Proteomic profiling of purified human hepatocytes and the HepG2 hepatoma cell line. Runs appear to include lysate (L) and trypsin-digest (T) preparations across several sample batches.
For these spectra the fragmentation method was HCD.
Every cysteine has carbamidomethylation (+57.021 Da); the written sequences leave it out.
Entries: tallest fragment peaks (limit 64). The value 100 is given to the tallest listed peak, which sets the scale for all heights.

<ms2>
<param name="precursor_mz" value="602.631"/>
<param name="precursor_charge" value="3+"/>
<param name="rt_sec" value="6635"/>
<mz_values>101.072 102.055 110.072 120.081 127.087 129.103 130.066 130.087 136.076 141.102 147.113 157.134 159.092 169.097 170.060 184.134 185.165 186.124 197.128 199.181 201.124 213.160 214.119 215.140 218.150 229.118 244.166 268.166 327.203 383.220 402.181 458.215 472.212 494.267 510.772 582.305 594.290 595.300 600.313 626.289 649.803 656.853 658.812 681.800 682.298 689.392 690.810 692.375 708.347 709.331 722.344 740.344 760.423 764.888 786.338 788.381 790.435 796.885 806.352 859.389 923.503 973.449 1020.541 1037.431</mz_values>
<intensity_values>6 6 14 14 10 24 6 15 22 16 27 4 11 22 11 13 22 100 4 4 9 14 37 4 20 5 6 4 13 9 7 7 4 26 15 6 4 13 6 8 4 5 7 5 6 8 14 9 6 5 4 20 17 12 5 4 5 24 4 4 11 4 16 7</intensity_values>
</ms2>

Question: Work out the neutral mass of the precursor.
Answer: Computed: 1804.871 Da. Method: (m/z − 1.00728) × 3.

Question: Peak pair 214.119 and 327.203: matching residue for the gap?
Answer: The spacing of 113.084 matches leucine or isoleucine (L/I), whose residue mass is 113.084.

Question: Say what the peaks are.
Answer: 147.113 y1 +K, 218.150 y2 +A, 786.338 y6, 1037.431 y8 +NH, 626.289 y10++ +TL, 690.810 y11++ +E, 740.344 y12++ +V, 796.885 y13++ +L, 214.119 b2 +NV, 327.203 b3 +L, 1020.541 b9, 129.103 y1-H2O, 130.087 y1-NH3, 201.124 y2-NH3, 594.290 y10-CH4SO++, 658.812 y11-CH4SO++, 681.800 y11-H2O++, 682.298 y11-NH3++, 708.347 y12-CH4SO++, 764.888 y13-CH4SO++, 186.124 a2, 185.165 internal-VL-CO, 197.128 internal-TL-H2O, 213.160 internal-VL, 215.140 internal-TL, 229.118 internal-VE, 102.055 immonium E, 110.072 immonium H, 136.076 immonium Y

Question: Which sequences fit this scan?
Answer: NVLVETLNHEM(+15.99)YEAK [0.99]

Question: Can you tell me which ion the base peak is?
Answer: For m/z 186.124, the assignment is a2: the first 2 residues (NV), charge 1+, minus CO.

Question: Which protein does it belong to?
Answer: Amine oxidase [flavin-containing] B (MAOB, P27338), residues 244 to 258.

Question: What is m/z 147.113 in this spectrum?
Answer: The ion y1 gives the peak at m/z 147.113; it corresponds to the last residue (K), charge 1+.

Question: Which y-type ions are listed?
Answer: y1, y2, y6, y8, y10, y11, y12 and y13.